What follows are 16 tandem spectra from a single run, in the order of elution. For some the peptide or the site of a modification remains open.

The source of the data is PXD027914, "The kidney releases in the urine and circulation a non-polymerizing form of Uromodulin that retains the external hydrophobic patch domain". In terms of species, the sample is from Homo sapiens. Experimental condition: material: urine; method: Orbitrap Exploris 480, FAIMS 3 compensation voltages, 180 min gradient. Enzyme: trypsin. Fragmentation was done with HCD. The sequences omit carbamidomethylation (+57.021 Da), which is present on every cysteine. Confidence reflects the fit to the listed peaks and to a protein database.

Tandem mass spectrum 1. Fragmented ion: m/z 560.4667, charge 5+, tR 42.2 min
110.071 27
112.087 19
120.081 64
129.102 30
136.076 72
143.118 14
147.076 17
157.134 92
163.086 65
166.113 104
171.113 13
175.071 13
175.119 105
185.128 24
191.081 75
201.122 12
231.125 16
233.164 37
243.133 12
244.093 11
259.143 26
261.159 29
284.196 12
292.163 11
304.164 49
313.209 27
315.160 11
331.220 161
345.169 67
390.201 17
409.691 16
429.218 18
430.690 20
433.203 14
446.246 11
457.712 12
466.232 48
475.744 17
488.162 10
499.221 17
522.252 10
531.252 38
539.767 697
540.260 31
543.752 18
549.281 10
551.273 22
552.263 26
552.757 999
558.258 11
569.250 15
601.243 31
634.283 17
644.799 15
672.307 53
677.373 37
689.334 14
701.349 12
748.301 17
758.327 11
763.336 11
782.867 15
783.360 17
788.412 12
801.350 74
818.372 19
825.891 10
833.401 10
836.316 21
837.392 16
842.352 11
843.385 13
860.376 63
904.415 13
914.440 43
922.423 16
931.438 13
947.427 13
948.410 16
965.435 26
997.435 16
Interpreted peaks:
- 175.119: y1
- 304.164: y2
- 634.283: y6
- 763.336: y7
- 860.376: y8
- 430.690: y8++
- 997.435: y9
- 499.221: y9++
- 644.799: y11++
- 701.349: y12++
- 782.867: y13++
- 522.252: y13+++
- 833.401: y14++
- 185.128: b2
- 837.392: b14++
- 842.352: y8-H2O
- 558.258: b10-H2O++
- 157.134: a2
- 110.071: immonium H
- 112.087: immonium R-NH3
- 136.076: immonium Y
Proposed peptide: AISSNM[Oxidation]REDITYLYKHPEGSDAER
Confidence: 99%
Error: -0.2 ppm | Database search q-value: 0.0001 | Residues the ladder does not order: A1-I2, S3-I10, G19-A22

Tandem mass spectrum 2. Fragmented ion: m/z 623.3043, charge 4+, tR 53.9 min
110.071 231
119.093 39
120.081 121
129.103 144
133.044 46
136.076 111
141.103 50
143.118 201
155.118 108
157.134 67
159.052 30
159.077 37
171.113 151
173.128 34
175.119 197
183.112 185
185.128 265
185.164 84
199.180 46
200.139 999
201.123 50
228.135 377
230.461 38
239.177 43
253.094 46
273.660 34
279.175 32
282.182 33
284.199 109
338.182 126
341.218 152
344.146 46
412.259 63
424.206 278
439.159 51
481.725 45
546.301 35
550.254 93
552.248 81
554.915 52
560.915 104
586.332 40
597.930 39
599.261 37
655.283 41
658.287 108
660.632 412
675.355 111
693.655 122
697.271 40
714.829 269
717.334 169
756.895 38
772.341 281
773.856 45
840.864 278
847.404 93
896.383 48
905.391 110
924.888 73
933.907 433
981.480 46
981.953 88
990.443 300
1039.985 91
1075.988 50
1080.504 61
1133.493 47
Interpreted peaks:
- 175.119: y1
- 273.660: y4++
- 675.355: y5
- 338.182: y5++
- 847.404: y7
- 424.206: y7++
- 481.725: y8++
- 550.254: y9++
- 658.287: y11++
- 714.829: y12++
- 772.341: y13++
- 840.864: y14++
- 560.915: y14+++
- 905.391: y15++
- 933.907: y16++
- 990.443: y17++
- 660.632: y17+++
- 1039.985: y18++
- 693.655: y18+++
- 717.334: y19+++
- 228.135: b2
- 341.218: b3
- 412.259: b4
- 1080.504: b20++
- 896.383: y15-H2O++
- 924.888: y16-H2O++
- 200.139: a2
- 143.118: internal AV-CO
- 157.134: internal IA-CO
- 171.113: internal AV
- 173.128: internal LS-CO
- 183.112: internal LS-H2O
- 185.128: internal IA
- 201.123: internal LS
- 253.094: internal HD
- 284.199: internal IAV
- 439.159: internal GEHD
- 110.071: immonium H
Proposed peptide: NLIAVLGEHDLSEHDGDEQSRR
Confidence: 99%
Error: -0.6 ppm | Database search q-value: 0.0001 | Residues the ladder does not order: N1-L2, S12-E13, G16-D17, Q19-S20

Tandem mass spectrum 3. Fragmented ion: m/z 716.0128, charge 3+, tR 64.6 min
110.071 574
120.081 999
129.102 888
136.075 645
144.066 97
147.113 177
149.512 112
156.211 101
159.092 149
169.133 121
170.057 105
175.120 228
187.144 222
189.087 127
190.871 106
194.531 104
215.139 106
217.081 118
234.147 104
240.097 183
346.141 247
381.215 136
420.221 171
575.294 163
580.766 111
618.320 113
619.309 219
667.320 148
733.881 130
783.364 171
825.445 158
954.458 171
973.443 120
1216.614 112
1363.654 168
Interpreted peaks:
- 147.113: y1
- 234.147: y2
- 381.215: y3
- 575.294: y5
- 825.445: y7
- 1363.654: y11
- 217.081: b2
- 783.364: b6
- 129.102: y1-H2O
- 346.141: b3-H2O
- 189.087: a2
- 420.221: internal YKQ
- 110.071: immonium H
- 120.081: immonium F
- 136.075: immonium Y
Proposed peptide: DTFYKQPMFYHLGHFSK
Confidence: 90%
Error: +1.1 ppm | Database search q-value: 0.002 | Residues the ladder does not order: D1-T2, F3-Q6, P7-Y10, H11-L12, G13-H14

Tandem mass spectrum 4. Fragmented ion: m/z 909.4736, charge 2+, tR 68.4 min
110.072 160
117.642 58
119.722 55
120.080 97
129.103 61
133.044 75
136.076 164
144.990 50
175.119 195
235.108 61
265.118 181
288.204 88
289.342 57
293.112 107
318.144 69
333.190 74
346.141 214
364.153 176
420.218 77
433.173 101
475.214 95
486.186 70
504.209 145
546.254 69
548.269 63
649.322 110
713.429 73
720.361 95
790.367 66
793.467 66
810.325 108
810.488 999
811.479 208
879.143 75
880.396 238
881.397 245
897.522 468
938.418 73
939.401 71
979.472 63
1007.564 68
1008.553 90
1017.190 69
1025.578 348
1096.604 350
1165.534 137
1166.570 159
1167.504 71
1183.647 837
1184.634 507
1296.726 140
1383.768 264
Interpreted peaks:
- 175.119: y1
- 288.204: y2
- 713.429: y7
- 810.488: y8
- 897.522: y9
- 1025.578: y10
- 1096.604: y11
- 1183.647: y12
- 1296.726: y13
- 1383.768: y14
- 293.112: b2
- 364.153: b3
- 793.467: y8-NH3
- 1007.564: y10-H2O
- 1008.553: y10-NH3
- 346.141: b3-H2O
- 504.209: b5-H2O
- 265.118: a2
- 235.108: internal YA
- 136.076: immonium Y
Proposed peptide: EYAASISAQSPPGTAVLR
Confidence: 99%
Error: +0.4 ppm | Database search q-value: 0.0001 | Residues the ladder does not order: E1-Y2, P12-V16

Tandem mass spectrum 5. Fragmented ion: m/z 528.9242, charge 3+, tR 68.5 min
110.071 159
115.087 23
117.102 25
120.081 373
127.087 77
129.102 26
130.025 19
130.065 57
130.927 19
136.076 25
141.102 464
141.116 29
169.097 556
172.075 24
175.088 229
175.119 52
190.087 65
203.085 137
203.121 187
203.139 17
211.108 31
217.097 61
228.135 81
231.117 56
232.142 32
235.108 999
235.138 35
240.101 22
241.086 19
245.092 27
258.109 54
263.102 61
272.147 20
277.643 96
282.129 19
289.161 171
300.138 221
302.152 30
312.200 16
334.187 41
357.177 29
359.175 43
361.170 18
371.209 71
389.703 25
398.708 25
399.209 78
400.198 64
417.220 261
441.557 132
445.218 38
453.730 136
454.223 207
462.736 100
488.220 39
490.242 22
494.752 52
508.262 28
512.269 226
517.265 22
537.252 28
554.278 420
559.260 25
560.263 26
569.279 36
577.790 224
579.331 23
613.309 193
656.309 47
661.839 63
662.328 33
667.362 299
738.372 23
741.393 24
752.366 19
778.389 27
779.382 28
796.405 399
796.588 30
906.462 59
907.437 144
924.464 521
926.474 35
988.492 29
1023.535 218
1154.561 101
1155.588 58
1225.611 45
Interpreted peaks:
- 175.119: y1
- 232.142: y2
- 289.161: y3
- 417.220: y4
- 554.278: y5
- 277.643: y5++
- 667.362: y6
- 334.187: y6++
- 796.405: y7
- 398.708: y7++
- 924.464: y8
- 462.736: y8++
- 1023.535: y9
- 512.269: y9++
- 577.790: y10++
- 1225.611: y11
- 613.309: y11++
- 661.839: y12++
- 441.557: y12+++
- 263.102: b2
- 399.209: y4-H2O
- 400.198: y4-NH3
- 537.252: y5-NH3
- 778.389: y7-H2O
- 779.382: y7-NH3
- 389.703: y7-H2O++
- 906.462: y8-H2O
- 907.437: y8-NH3
- 453.730: y8-H2O++
- 454.223: y8-NH3++
- 569.279: y10-NH3++
- 245.092: b2-H2O
- 235.108: a2
- 141.102: internal PA-CO
- 169.097: internal PA
- 175.088: internal AM-CO
- 203.085: internal AM
- 203.121: internal MV-CO
- 228.135: internal VQ
- 231.117: internal MV
- 258.109: internal QE
- 300.138: internal PAM
- 302.152: internal AMV
- 357.177: internal VQE
- 359.175: internal MVQ
- 488.220: internal MVQE
- 656.309: internal PAMVQE
- 110.071: immonium H
- 120.081: immonium F
Proposed peptide: DFPAMVQELHQGGR
Confidence: 99%
Error: -0.4 ppm | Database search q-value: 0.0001 | Residues the ladder does not order: D1-F2

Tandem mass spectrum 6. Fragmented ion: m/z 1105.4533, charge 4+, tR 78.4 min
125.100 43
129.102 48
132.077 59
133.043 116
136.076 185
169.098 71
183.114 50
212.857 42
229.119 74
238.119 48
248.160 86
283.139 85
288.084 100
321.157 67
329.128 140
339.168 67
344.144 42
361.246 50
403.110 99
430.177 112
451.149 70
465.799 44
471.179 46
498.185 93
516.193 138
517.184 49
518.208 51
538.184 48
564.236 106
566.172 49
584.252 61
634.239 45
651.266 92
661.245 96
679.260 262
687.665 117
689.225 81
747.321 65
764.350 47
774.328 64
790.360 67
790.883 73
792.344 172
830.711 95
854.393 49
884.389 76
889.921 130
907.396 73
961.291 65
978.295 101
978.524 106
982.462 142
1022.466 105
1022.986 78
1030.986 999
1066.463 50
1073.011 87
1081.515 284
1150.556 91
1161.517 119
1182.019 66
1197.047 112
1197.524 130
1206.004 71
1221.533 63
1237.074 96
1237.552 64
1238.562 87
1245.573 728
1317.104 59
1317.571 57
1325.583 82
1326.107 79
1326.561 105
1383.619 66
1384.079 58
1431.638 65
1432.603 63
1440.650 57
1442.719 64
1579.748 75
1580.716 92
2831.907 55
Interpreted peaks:
- 248.160: y2
- 361.246: y3
- 978.524: y8
- 1150.556: y10
- 1579.748: y13
- 790.360: y13++
- 854.393: y14++
- 889.921: y15++
- 982.462: y17++
- 1030.986: y18++
- 687.665: y18+++
- 1081.515: y19++
- 1161.517: y20++
- 1197.047: y21++
- 1245.573: y22++
- 830.711: y22+++
- 1325.583: y23++
- 229.119: b2
- 344.144: b3
- 516.193: b5
- 679.260: b6
- 792.344: b7
- 129.102: y1-H2O
- 1022.466: y18-NH3++
- 1073.011: y19-NH3++
- 1237.074: y22-NH3++
- 498.185: b5-H2O
- 661.245: b6-H2O
- 774.328: b7-H2O
- 651.266: a6
- 764.350: a7
- 169.098: internal PA
- 283.139: internal PGQ
- 288.084: internal DDG
- 329.128: internal CPA
- 403.110: internal DDGD
- 430.177: internal PACT
- 451.149: internal DGDY
- 517.184: internal CQNN
- 584.252: internal PACTPG
- 133.043: immonium C(cam)
- 136.076: immonium Y
Proposed peptide: LDDGDYLCEDGCQNNCPACTPGQAQHYEGDRLCGMLTK
Confidence: 99%
Error: -0.5 ppm | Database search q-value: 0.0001 | Residues the ladder does not order: L1-D2, G4-D5, C8-N15, G22-Q23, H26-E28, G29-D30, R31-M35, T37-K38

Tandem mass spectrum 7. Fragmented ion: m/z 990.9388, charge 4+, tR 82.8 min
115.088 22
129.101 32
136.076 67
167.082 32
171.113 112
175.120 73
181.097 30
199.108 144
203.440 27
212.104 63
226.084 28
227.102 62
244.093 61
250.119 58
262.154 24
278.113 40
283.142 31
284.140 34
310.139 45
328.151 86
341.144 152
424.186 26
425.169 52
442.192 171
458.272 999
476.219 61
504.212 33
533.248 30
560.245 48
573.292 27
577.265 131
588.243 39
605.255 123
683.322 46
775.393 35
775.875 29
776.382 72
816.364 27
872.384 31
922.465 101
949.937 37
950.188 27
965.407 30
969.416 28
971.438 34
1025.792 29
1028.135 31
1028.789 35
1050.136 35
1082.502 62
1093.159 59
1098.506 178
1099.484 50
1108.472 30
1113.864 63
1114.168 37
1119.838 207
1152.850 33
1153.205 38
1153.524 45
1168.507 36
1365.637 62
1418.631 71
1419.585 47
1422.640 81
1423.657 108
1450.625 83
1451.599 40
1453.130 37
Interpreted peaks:
- 175.120: y1
- 458.272: y4
- 573.292: y5
- 775.393: y7
- 922.465: y8
- 1082.502: y9
- 1365.637: y11
- 683.322: y11++
- 1422.640: y12
- 775.875: y13++
- 199.108: b2
- 328.151: b3
- 442.192: b4
- 605.255: b5
- 816.364: b7
- 1168.507: b30+++
- 181.097: b2-H2O
- 310.139: b3-H2O
- 424.186: b4-H2O
- 425.169: b4-NH3
- 171.113: a2
- 577.265: a5
- 212.104: internal PN
- 226.084: internal EN-H2O
- 227.102: internal PE
- 244.093: internal EN
- 250.119: internal NY-CO
- 278.113: internal NY
- 283.142: internal PNA
- 284.140: internal PW
- 341.144: internal PEN
- 476.219: internal LTM[Oxidation]N
- 504.212: internal PENY
- 136.076: immonium Y
Proposed peptide: TPENYPNAGLTM[Oxidation]NYCRNPDADKGPWCFTTDPSVR
Confidence: 90%
Error: -1.0 ppm | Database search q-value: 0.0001 | Residues the ladder does not order: T1-P2, P6-N7, A8-D21, P24-W25, P31-V33

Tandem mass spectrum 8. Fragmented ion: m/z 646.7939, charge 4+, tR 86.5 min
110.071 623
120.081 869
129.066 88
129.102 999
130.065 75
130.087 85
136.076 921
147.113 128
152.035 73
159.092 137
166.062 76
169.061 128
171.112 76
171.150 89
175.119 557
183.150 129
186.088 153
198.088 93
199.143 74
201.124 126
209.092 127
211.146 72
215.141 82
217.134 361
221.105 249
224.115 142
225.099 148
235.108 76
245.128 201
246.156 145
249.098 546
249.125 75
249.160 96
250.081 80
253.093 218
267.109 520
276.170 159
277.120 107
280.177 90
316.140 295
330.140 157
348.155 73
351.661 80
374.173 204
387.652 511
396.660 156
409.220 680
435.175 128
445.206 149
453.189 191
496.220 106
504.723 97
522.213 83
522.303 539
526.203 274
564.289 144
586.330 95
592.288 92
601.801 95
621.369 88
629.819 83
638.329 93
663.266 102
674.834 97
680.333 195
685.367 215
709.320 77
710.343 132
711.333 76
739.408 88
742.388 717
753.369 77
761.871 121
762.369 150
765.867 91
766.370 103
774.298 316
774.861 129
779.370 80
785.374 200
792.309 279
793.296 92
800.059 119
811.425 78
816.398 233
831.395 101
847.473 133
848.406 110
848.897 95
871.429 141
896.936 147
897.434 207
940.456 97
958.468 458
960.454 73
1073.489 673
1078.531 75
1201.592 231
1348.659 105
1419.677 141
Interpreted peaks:
- 175.119: y1
- 246.156: y2
- 409.220: y3
- 522.303: y4
- 685.367: y5
- 742.388: y6
- 871.429: y7
- 958.468: y8
- 1073.489: y9
- 1201.592: y10
- 1348.659: y11
- 674.834: y11++
- 1419.677: y12
- 710.343: y12++
- 774.861: y13++
- 848.406: y14++
- 896.936: y15++
- 711.333: y18+++
- 267.109: b2
- 453.189: b3
- 792.309: b6
- 396.660: b6++
- 940.456: y8-H2O
- 592.288: y10-H2O++
- 765.867: y13-H2O++
- 766.370: y13-NH3++
- 249.098: b2-H2O
- 435.175: b3-H2O
- 522.213: b4-H2O
- 330.140: b5-H2O++
- 774.298: b6-H2O
- 387.652: b6-H2O++
- 217.134: internal PF-CO
- 225.099: internal SH
- 235.108: internal YA
- 245.128: internal PF
- 249.125: internal FE-CO
- 253.093: internal HD
- 276.170: internal FK
- 277.120: internal FE
- 348.155: internal FEA
- 374.173: internal PFE
- 445.206: internal PFEA
- 526.203: internal WSHD
- 110.071: immonium H
- 120.081: immonium F
- 136.076: immonium Y
- 159.092: immonium W
- 897.434: y15++ isotope
Proposed peptide: EHWSHDPFEAFKDSEGYIYAR
Confidence: 99%
Error: +0.4 ppm | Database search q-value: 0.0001 | Residues the ladder does not order: E1-H2, S4-D6

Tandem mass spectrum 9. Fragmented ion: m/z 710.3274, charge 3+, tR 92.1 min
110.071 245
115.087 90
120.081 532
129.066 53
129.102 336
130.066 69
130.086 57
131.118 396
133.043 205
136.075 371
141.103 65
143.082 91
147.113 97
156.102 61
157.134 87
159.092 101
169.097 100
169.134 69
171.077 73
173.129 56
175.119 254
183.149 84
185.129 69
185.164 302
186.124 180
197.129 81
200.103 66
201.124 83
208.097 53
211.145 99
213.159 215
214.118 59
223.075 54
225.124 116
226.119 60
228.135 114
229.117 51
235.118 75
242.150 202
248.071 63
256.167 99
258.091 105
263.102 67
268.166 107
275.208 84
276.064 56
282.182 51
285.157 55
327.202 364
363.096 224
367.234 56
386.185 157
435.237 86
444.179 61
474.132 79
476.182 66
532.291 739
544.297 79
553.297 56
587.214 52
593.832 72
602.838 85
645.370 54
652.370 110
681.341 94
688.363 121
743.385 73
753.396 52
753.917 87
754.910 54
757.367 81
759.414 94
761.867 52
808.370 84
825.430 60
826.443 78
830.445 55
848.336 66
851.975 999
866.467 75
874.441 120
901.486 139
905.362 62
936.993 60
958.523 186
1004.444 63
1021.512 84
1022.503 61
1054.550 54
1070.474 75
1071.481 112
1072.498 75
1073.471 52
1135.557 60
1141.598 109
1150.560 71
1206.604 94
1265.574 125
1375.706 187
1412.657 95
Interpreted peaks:
- 147.113: y1
- 275.208: y2
- 435.237: y3
- 532.291: y4
- 645.370: y5
- 759.414: y6
- 874.441: y7
- 1021.512: y8
- 1150.560: y9
- 1265.574: y10
- 1412.657: y11
- 242.150: b2
- 129.102: y1-H2O
- 130.086: y1-NH3
- 225.124: b2-NH3
- 587.214: b5-NH3
- 363.096: internal SCD
- 386.185: internal PCK
- 476.182: internal SCDL
- 120.081: immonium F
- 133.043: immonium C(cam)
Proposed peptide: LQSCDLFDEFDNIPCKK
Confidence: 99%
Error: -0.1 ppm | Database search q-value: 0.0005 | Residues the ladder does not order: L1-Q2, S3-L6

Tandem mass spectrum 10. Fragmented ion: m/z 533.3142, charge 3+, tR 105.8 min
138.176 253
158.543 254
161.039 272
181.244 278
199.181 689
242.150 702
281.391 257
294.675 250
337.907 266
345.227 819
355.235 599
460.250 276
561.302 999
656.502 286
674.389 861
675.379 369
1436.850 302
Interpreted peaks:
- 345.227: y3
- 460.250: y4
- 561.302: y5
- 674.389: y6
- 355.235: b3
- 199.181: a2
- 242.150: internal LQ
Proposed peptide: ILQILNTQITDIGR
Confidence: 90%
Error: +0.5 ppm | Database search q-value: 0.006 | Residues the ladder does not order: I1-Q3, I4-Q8, I12-R14

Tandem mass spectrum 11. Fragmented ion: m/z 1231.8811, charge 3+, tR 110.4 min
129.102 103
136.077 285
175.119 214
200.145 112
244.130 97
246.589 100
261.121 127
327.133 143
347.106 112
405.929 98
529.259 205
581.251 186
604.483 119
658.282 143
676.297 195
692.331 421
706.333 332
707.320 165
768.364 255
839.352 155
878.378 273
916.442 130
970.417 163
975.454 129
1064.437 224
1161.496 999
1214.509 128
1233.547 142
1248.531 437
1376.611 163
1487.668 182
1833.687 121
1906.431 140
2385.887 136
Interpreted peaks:
- 175.119: y1
- 706.333: y6
- 878.378: y8
- 1064.437: y10
- 1161.496: y11
- 581.251: y11++
- 1248.531: y12
- 1376.611: y13
- 529.259: b5
- 692.331: b6
- 975.454: b9
- 244.130: internal DK
- 676.297: internal PGEQYT
- 136.077: immonium Y
Proposed peptide: ADDKVYPGEQYTYMLLATEEQSPGEGDGNCVTR
Confidence: 90%
Error: -0.9 ppm | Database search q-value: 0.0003 | Residues the ladder does not order: A1-V5, P7-E9, Q10-E20, G24-E25, G26-D27, G28-T32

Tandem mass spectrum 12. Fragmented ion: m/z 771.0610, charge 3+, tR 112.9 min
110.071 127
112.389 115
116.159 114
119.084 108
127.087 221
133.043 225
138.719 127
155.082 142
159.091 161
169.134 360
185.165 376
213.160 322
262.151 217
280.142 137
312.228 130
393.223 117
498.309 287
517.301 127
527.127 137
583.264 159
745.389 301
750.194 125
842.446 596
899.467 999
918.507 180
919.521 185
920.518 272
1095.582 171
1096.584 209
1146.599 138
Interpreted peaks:
- 517.301: y4
- 745.389: y6
- 842.446: y7
- 899.467: y8
- 1095.582: y10
- 213.160: b2
- 312.228: b3
- 498.309: b4
- 185.165: a2
- 127.087: internal GP-CO
- 155.082: internal GP
- 159.091: immonium W
- 1096.584: y10 isotope
Proposed peptide: VLVWVTDGGSSDPVGPPMQELK
Confidence: 90%
Error: +2.0 ppm | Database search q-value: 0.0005 | Residues the ladder does not order: V1-L2, V5-D12, P13-V14, P17-M18, Q19-K22

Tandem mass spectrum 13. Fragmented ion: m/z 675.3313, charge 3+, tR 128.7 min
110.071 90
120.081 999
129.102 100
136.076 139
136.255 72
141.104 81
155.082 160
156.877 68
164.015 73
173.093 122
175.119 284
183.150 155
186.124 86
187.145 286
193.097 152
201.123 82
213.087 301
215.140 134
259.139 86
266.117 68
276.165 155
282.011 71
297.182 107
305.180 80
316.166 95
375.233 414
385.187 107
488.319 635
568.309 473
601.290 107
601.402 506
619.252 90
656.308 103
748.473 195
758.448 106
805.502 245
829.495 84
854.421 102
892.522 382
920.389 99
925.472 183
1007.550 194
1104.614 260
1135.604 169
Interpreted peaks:
- 175.119: y1
- 276.165: y2
- 375.233: y3
- 488.319: y4
- 601.402: y5
- 748.473: y6
- 805.502: y7
- 892.522: y8
- 1007.550: y9
- 1104.614: y10
- 173.093: b2
- 920.389: b9
- 259.139: y2-NH3
- 155.082: b2-H2O
- 656.308: b7-H2O
- 201.123: internal VT
- 213.087: internal DP
- 316.166: internal PFA
- 120.081: immonium F
Proposed peptide: ATEGPFAMDPDSGFLLVTR
Confidence: 99%
Error: -0.0 ppm | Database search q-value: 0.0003 | Residues the ladder does not order: A1-T2, E3-D9

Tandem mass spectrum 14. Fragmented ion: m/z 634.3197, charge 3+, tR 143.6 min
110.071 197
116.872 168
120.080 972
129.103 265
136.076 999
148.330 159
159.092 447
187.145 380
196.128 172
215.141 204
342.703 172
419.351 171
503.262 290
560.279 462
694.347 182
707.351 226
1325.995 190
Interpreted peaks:
- 503.262: y5
- 560.279: y6
- 707.351: y7
- 694.347: y13++
- 215.141: b2
- 187.145: a2
- 120.080: immonium F
- 136.076: immonium Y
Proposed peptide: TLLADDLFAAYFGPGSSR
Confidence: 90%
Error: +0.3 ppm | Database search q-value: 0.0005 | Residues the ladder does not order: T1-L2, L3-D5, D6-Y11, P14-R18

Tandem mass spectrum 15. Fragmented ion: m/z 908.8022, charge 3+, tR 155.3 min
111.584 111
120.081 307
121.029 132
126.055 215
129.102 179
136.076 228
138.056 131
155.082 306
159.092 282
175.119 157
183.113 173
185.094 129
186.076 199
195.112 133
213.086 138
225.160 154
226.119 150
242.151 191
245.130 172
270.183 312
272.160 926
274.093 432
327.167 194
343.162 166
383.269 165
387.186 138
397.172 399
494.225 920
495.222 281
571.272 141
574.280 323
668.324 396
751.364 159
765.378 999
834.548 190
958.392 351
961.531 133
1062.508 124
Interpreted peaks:
- 272.160: y3
- 387.186: y4
- 571.272: y6
- 668.324: y7
- 765.378: y8
- 270.183: b3
- 383.269: b4
- 834.548: b8
- 327.167: internal PQT
- 397.172: internal PPSD
- 494.225: internal PPPSD
- 159.092: immonium W
Proposed peptide: GLVLQPLLPQTQDSWDPAPPPSDPGV
Confidence: 90%
Error: +1.5 ppm | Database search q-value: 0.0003 | Residues the ladder does not order: G1-V3, Q5-L8, P9-A18, P21-S22, P24-V26

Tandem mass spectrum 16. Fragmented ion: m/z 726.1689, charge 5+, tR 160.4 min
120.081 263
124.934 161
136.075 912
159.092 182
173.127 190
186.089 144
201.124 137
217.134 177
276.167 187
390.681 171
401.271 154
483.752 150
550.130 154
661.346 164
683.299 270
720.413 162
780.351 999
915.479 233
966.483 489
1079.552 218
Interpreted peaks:
- 276.167: y2
- 683.299: y5
- 780.351: y6
- 390.681: y6++
- 720.413: b6
- 966.483: b8
- 483.752: b8++
- 1079.552: b9
- 173.127: internal LS-CO
- 186.089: internal AN
- 201.124: internal LS
- 120.081: immonium F
- 136.075: immonium Y
- 159.092: immonium W
Proposed peptide: AVIHWIMDIPFVLSANLHGGDLVANYPYDETR
Confidence: 60%